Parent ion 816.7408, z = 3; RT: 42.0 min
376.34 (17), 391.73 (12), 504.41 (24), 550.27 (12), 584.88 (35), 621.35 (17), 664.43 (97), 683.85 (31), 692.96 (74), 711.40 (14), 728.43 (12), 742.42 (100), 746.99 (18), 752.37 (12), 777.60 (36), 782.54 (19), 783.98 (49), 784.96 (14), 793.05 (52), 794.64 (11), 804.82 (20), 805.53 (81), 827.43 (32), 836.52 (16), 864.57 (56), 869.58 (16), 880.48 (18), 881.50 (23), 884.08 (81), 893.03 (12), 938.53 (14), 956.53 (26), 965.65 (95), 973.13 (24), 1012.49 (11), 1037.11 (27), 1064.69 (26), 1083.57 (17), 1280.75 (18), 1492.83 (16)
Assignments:
- 376.34: y1 +K(tmt)
- 504.41: y2 +Q
- 664.43: y3 +C(cam)
- 777.60: y4 +L
- 864.57: y5 +S
- 965.65: y6 +T
- 1064.69: y7 +V
- 1280.75: y9 +SE
- 1492.83: y11 +PD
- 746.99: y11^2+
- 711.40: b5
- 782.54: b6 +A
- 391.73: b6^2+
- 956.53: b8 +SS
- 584.88: b10^2+ +PD
- 692.96: b12^2+ +SE
- 742.42: b13^2+ +V
- 793.05: b14^2+ +T
- 836.52: b15^2+ +S
- 893.03: b16^2+ +L
- 973.13: b17^2+ +C(cam)
- 1037.11: b18^2+ +Q
- 683.85: b12-18^2+
- 783.98: b14-18^2+
- 827.43: b15-18^2+
- 884.08: b16-18^2+
- 869.58: b7 or y14^2+
Candidates:
1. (tmt)-SEAGHASSPDSEVTSLC(cam)QK(tmt)	very strong
Modified residues: a TMT 6/10/11-plex tag on the N-terminus, carbamidomethylation on C17 and a TMT 6/10/11-plex tag on K19; Elemental formula: C95[13C]8H168N26[15N]2O38S; Monoisotopic mass: 2447.2004 Da; Precursor mass error: +0.1 ppm; Share of listed intensity explained: 80%; From protein: Zinc finger CCHC domain-containing protein 8 (ZCCHC8, Q6NZY4); Residues the ladder does not order: S1-H5, P9-D10, S11-E12

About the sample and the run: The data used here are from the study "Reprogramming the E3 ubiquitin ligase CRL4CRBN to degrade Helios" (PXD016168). Organism(s): Homo sapiens. The sample: run type: fraction series; strain: Jurkat; material: cells; health: T-cell acute lymphoblastic leukemia cell line; time: 4 hours; tmt channels: vehicle (DMSO) x3, ALV1 1 µM, ALV2 1 µM; fraction: 12. The sample was digested using trypsin. Which instrument and fragmentation? Orbitrap Fusion Lumos and CID. MS2 resolution: low (0.5 m/z tolerance).